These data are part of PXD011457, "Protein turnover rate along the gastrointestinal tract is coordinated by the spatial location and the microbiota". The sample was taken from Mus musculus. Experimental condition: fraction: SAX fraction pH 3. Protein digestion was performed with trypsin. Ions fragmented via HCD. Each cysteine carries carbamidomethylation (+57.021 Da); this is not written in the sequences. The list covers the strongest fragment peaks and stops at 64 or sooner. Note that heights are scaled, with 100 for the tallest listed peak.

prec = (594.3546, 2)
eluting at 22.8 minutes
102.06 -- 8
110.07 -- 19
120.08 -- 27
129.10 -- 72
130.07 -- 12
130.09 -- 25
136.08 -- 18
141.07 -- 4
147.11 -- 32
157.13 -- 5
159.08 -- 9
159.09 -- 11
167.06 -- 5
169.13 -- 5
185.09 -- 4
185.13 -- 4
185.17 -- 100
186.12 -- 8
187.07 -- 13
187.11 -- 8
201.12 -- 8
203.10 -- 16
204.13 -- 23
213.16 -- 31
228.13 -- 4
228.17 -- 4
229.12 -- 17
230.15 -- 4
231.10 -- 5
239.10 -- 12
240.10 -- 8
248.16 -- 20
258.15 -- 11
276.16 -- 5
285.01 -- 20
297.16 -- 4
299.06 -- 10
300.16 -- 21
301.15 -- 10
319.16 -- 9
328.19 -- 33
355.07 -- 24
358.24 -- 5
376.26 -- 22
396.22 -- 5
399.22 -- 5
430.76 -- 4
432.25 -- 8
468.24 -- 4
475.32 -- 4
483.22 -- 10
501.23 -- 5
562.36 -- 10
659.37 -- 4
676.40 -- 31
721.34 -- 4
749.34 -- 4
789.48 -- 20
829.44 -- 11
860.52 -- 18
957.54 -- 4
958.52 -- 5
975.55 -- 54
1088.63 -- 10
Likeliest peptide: VLDALNSVKTK
P(correct): 0.99
Explained intensity: 66%
Protein match: Carbonic anhydrase 1 (Ca1, P13634)
Residues: 161-171
Measured neutral mass: 1186.695 Da
Fragment assignments:
185.17: a2
129.10: y1-H2O
975.55: y9
328.19: b3
147.11: y1
213.16: b2
676.40: y6
130.09: y1-NH3
376.26: y3
300.16: int LDA
248.16: y2
789.48: y7
860.52: y8
229.12: int LD
187.07: int DA
562.36: y5
1088.63: y10
301.15: int NSV
159.08: int DA-CO
201.12: int LD-CO
187.11: int SV
157.13: int AL-CO
399.22: b4
358.24: y3-H2O
958.52: y9-NH3
228.17: int VK
475.32: y4
230.15: y2-H2O
659.37: y6-NH3
228.13: int LN
957.54: y9-H2O
430.76: y8^2
185.13: int AL